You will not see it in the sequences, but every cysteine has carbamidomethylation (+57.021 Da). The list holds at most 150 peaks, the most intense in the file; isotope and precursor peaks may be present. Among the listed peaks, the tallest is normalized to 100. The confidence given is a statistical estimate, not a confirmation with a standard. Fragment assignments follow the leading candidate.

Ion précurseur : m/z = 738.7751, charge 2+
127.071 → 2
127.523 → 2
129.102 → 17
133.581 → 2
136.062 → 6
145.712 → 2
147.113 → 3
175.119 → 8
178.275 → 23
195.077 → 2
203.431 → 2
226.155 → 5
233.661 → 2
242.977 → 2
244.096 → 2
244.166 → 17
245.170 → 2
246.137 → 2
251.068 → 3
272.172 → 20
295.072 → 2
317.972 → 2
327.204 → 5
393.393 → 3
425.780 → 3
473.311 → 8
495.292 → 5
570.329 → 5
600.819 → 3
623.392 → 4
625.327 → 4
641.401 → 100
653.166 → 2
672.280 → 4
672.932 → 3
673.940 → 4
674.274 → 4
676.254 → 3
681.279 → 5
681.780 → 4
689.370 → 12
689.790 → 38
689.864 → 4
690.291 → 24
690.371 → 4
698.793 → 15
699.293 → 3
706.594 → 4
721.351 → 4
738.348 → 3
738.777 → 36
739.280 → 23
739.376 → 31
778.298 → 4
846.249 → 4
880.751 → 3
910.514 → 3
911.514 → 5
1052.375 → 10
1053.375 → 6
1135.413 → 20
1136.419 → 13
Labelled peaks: none made
Likeliest peptide: none found
Precursor neutral mass: 1475.536 Da

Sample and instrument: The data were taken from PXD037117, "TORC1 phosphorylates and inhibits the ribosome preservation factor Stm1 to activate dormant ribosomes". The study covers Saccharomyces cerevisiae and Homo sapiens. Recorded for this sample: extract: phosphopeptides (Fe(III)-IMAC enrichment). The instrument in this experiment was Orbitrap Fusion Lumos.